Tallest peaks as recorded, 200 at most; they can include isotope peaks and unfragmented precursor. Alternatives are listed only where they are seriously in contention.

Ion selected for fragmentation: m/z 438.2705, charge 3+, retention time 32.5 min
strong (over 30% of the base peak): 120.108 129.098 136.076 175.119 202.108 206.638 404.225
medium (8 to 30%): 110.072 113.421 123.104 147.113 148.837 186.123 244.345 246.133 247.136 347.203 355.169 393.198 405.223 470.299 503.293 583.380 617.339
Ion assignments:
175.119  y1
347.203  y3
404.225  y4
503.293  y5
617.339  y6
470.299  b4
583.380  b5
Match: KEVLLLNVGTAR
Confidence: 0.99
Mods: none
Formula: C58H105N17O17
Intensity explained: 33%
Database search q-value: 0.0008
Source protein: Translation initiation factor 2 subunit gamma (eif2g, Q8U082)
Protein's organism: Pyrococcus furiosus

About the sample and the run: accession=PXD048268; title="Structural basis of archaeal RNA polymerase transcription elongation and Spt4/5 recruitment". Sample species: Pyrococcus furiosus. Structure-function study of archaeal RNA polymerase and Spt4/5 in Pyrococcus furiosus. Affinity purification-mass spectrometry compared His-tagged RNA polymerase (rpoD-tagged strain) pulldowns with a His-tag-only control strain to identify interacting proteins, four replicates each. Experimental condition: material: His-tag affinity eluate from cell lysate; genotype: His-tagged rpoD (RNA polymerase subunit D); treatment: pulldown bait: His-tagged RNA polymerase; time: 12 hours growth; medium: half-strength SME with yeast extract, peptone, pyruvate; setting: 95 °C, anaerobic. Enzyme: trypsin. Mass spectrometer used: Q Exactive HF.